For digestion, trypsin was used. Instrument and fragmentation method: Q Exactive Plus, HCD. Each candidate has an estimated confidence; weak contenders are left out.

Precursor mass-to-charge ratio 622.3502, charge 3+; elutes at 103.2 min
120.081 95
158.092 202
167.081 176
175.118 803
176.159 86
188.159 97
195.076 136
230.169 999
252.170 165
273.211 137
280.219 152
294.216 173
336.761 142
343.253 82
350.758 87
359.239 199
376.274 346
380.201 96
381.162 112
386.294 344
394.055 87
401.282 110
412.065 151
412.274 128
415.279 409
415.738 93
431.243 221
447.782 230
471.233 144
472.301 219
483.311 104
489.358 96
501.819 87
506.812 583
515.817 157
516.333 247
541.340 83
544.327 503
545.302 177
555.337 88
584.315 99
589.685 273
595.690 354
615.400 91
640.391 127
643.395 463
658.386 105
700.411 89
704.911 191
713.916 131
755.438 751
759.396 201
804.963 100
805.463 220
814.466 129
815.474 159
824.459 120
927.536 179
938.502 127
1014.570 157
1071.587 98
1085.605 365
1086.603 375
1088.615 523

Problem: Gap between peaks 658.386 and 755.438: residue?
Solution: The step is 97.052; proline (P) has residue mass 97.053 and matches it.

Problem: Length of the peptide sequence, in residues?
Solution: A total of 12 residues.

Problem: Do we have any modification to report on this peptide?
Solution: Yes, it has a TMT 6/10/11-plex tag on the N-terminus, a TMT 6/10/11-plex tag on K1 and phosphorylation on S5.

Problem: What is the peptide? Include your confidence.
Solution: {"[TMT6plex]-K[TMT6plex]LENS[Phospho]PLGEALR": "99%"}

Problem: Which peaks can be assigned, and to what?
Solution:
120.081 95 n/a
158.092 202 y1-NH3
167.081 176 n/a
175.118 803 y1
176.159 86 n/a
188.159 97 n/a
195.076 136 n/a
230.169 999 tag ion
252.170 165 n/a
273.211 137 n/a
280.219 152 n/a
294.216 173 b1(2+)
336.761 142 n/a
343.253 82 n/a
350.758 87 b2(2+)
359.239 199 y3
376.274 346 n/a
380.201 96 n/a
381.162 112 n/a
386.294 344 n/a
394.055 87 n/a
401.282 110 n/a
412.065 151 n/a
412.274 128 n/a
415.279 409 b3(2+)
415.738 93 n/a
431.243 221 n/a
447.782 230 n/a
471.233 144 n/a
472.301 219 b4(2+)
483.311 104 n/a
489.358 96 n/a
501.819 87 n/a
506.812 583 b5-H3PO4(2+)
515.817 157 n/a
516.333 247 n/a
541.340 83 n/a
544.327 503 n/a
545.302 177 y5
555.337 88 b6-H3PO4(2+)
584.315 99 n/a
589.685 273 parent-H3PO4(3+)
595.690 354 n/a
615.400 91 n/a
640.391 127 b8-H3PO4(2+)
643.395 463 n/a
658.386 105 y6
700.411 89 n/a
704.911 191 b9-H3PO4(2+)
713.916 131 n/a
755.438 751 y7
759.396 201 n/a
804.963 100 n/a
805.463 220 n/a
814.466 129 n/a
815.474 159 n/a
824.459 120 y8-H3PO4
927.536 179 n/a
938.502 127 y9-H3PO4
1014.570 157 n/a
1071.587 98 n/a
1085.605 365 n/a
1086.603 375 n/a
1088.615 523 n/a

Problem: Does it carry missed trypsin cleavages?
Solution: The chain stayed uncut after K1, which makes 1.

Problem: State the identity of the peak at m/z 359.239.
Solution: That's y3 at m/z 359.239, in other words the last 3 residues (ALR), charge 1+.